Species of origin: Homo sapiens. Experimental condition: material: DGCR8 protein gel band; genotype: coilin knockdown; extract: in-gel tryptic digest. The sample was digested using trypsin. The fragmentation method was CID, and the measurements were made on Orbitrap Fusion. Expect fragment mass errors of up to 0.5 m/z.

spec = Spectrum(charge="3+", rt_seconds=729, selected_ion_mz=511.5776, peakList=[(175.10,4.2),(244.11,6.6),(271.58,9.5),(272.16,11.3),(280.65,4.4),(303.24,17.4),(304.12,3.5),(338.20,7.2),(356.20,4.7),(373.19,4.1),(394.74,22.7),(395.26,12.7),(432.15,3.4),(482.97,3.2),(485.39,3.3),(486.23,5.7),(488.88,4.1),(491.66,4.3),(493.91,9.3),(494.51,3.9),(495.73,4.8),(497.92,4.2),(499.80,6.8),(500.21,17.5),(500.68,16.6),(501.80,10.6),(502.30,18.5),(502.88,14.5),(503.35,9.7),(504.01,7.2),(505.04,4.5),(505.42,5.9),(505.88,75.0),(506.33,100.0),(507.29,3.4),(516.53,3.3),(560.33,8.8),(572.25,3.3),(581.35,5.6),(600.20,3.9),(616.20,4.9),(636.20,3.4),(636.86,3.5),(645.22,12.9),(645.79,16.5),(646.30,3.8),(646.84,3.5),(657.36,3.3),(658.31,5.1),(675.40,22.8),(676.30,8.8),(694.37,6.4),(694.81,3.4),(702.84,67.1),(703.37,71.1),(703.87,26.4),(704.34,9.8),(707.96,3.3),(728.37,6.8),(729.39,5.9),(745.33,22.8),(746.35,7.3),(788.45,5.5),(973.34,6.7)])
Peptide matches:
* KDEENELDQEKR [almost certain, 99%]
Monoisotopic mass: 1531.7114 Da
Precursor error: -0.3 ppm
Share of listed intensity explained: 42%
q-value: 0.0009
Organism: Homo sapiens
Precursor neutral mass: 1531.711 Da
Residues the ladder does not order: Q9-E10
What each peak is: 175.10 = y1, 244.11 = b2, 280.65 = y4++, 303.24 = y2, 356.20 = b3-NH3, 394.74 = y6++, 502.30 = b4, 505.88 = precursor-H2O+++, 516.53 = y8++, 560.33 = y4, 616.20 = b5, 645.79 = y10++, 657.36 = y5-H2O, 658.31 = y5-NH3, 675.40 = y5, 676.30 = y5 isotope, 702.84 = y11++, 745.33 = b6, 746.35 = b6 isotope, 788.45 = y6, 973.34 = b8